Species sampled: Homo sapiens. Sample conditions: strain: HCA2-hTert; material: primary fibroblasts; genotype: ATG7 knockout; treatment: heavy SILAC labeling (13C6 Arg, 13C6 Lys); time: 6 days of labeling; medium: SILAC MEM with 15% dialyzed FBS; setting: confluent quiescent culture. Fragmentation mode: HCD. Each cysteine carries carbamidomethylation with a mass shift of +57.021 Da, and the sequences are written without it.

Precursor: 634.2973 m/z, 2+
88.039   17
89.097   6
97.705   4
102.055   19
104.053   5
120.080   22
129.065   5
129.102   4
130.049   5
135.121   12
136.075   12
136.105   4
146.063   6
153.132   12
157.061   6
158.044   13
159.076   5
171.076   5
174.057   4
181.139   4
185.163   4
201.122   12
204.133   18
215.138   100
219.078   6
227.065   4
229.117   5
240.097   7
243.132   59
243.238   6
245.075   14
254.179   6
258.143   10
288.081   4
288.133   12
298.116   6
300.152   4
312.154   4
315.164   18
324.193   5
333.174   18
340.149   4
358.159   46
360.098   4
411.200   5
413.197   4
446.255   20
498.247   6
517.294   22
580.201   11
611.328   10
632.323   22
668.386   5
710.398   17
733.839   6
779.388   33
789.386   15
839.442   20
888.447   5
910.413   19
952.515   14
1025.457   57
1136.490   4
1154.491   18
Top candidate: LEDMFDALEGK (confidence 0.99)
PTMs: none
Calculated mass: 1266.5802 Da
Precursor error: -0.1 ppm
Bonds covered: 9 of 10
Protein match: Carnitine O-palmitoyltransferase 2, mitochondrial (CPT2, P23786)
Location: 644-654
Taxon: Homo sapiens
Interpreted peaks: 88.039 imm D; 102.055 imm E; 104.053 imm M; 120.080 imm F; 129.102 y1-H2O; 204.133 y2; 215.138 a2; 227.065 int ED-H2O; 243.132 b2; 245.075 int ED; 300.152 int DAL; 315.164 y3-H2O; 333.174 y3; 340.149 b3-H2O; 358.159 b3; 446.255 y4; 517.294 y5; 632.323 y6; 779.388 y7; 910.413 y8; 1025.457 y9; 1136.490 y10-H2O; 1154.491 y10